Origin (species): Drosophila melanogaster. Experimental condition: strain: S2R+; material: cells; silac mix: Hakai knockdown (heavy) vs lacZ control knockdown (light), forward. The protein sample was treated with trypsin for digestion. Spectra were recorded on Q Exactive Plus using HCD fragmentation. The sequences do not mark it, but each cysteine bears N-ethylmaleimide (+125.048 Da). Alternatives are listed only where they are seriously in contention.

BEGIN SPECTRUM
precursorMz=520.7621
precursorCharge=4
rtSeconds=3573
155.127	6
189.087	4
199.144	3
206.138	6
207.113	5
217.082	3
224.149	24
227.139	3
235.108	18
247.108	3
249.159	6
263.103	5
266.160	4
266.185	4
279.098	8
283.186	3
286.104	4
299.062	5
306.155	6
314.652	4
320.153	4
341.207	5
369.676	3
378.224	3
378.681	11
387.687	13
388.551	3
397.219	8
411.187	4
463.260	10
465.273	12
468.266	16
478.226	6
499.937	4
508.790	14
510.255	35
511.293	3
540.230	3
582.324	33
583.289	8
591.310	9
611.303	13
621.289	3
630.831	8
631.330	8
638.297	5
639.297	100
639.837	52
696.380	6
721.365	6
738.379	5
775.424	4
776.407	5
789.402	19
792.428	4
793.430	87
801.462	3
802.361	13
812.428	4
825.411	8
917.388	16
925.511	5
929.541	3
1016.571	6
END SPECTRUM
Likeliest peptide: VR[+10.0083]EDEYDFSK[+8.0142]PLDGQQK[+8.0142]
Confidence: high
Alternative assignments: none in contention
Mass error: +3.5 ppm | Bond coverage: 13 of 16 | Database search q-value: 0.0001 | Organism: Drosophila melanogaster
Fragment annotation:
155.127	y1
283.186	y2
468.266	y4
583.289	y5
696.380	y6
793.430	y7
397.219	y7++
929.541	y8
465.273	y8++
1016.571	y9
508.790	y9++
582.324	y10++
388.551	y10+++
639.837	y11++
721.365	y12++
266.185	b2
510.255	b4
639.297	b5
320.153	b5++
802.361	b6
917.388	b7
266.160	y2-NH3
775.424	y7-H2O
776.407	y7-NH3
630.831	y11-H2O++
631.330	y11-NH3++
249.159	b2-NH3
621.289	b5-H2O
611.303	a5
206.138	int SK[+8.0142]-H2O
207.113	int FS-CO
224.149	int SK[+8.0142]
235.108	int FS
263.103	int DF
279.098	int YD
411.187	int R[+10.0083]ED
540.230	int R[+10.0083]EDE